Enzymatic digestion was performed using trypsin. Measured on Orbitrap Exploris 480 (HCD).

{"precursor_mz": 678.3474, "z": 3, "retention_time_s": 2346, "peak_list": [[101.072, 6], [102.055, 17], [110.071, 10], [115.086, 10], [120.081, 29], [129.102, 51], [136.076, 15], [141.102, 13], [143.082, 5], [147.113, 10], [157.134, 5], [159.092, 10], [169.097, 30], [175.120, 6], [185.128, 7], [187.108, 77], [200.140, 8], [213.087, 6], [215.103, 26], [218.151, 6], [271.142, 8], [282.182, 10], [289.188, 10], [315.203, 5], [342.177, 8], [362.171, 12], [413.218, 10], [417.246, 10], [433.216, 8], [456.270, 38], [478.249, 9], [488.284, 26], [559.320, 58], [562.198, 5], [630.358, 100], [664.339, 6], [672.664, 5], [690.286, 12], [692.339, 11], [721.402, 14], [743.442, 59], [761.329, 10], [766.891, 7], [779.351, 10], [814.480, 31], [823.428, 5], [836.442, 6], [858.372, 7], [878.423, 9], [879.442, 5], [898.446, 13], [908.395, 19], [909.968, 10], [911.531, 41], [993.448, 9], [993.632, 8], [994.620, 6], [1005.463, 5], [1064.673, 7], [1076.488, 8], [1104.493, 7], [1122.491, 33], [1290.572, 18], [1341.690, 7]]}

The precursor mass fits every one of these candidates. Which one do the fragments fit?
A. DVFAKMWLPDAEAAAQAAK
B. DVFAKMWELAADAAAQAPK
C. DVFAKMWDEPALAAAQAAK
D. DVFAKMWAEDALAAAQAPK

The answer is C. Count of matched b and y ions: 15 for A, 10 for B, 21 for C and 10 for D.

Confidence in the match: 99%
Fragment assignments:
m/z 101.07: immonium Q
m/z 102.06: immonium E
m/z 115.09: AA-CO internal
m/z 120.08: immonium F
m/z 129.10: y1-H2O
m/z 141.10: PA-CO internal
m/z 143.08: AA internal
m/z 147.11: y1
m/z 157.13: AL-CO internal
m/z 159.09: immonium W
m/z 169.10: PA internal
m/z 185.13: AL internal
m/z 187.11: a2
m/z 200.14: y2-H2O
m/z 215.10: b2
m/z 218.15: y2
m/z 271.14: AAQ internal
m/z 282.18: PAL internal
m/z 289.19: y3
m/z 342.18: AAAQ internal
m/z 362.17: b3
m/z 417.25: y4
m/z 456.27: y10²⁺
m/z 478.25: FAKM internal
m/z 488.28: y5
m/z 559.32: y6
m/z 562.20: MWDE internal
m/z 630.36: y7
m/z 672.66: parent-NH3³⁺
m/z 692.34: b6
m/z 743.44: y8
m/z 814.48: y9
m/z 836.44: y16²⁺
m/z 878.42: b7
m/z 909.97: y17²⁺
m/z 911.53: y10
m/z 993.45: b8
m/z 1104.49: b9-H2O
m/z 1122.49: b9
m/z 1290.57: b11
m/z 1341.69: y13